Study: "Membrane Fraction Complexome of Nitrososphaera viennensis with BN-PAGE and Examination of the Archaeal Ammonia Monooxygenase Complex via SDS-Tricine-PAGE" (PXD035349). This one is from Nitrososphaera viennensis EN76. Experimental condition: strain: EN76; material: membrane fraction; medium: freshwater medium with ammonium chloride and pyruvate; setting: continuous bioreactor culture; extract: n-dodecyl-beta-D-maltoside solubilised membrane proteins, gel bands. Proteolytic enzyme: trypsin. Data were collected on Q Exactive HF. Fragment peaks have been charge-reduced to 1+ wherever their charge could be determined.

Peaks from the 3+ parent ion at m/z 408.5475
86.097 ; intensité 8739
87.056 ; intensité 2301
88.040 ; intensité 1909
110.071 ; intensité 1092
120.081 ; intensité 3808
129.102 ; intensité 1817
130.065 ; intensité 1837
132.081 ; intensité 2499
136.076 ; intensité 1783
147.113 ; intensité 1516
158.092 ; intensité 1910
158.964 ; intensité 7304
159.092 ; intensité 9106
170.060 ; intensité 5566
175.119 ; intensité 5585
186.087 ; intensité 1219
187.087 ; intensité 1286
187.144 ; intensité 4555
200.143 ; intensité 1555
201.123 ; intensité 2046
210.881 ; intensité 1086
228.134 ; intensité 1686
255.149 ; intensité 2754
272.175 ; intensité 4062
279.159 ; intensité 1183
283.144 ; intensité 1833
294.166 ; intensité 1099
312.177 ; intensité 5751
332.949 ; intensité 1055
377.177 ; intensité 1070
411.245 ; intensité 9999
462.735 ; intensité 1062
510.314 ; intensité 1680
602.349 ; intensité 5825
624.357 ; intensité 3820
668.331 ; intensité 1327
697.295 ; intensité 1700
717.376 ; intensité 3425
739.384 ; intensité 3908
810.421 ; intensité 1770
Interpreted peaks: immonium L/I 86.097, immonium N 87.056, immonium D 88.040, immonium H 110.071, y(1)-NH3+ 158.092, immonium W 159.092, y(1)+ 175.119, internal NA 186.087, internal LN 228.134, a(2)+ 272.175, y(2)-H2O+ 294.166, y(2)+ 312.177, y(3)+ 411.245, y(8)++ 462.735, y(4)+ 510.314, y(5)+ 624.357, b(6)-NH3+ 697.295, y(6)+ 739.384, y(7)+ 810.421
Best candidate: WLNADNVVHR
How sure: 99%
Other candidates: -
Mass error: -0.0 ppm; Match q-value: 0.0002; Protein's organism: Nitrososphaera viennensis; Neutral mass: 1222.621 Da; Order not shown by the fragments: W1-L2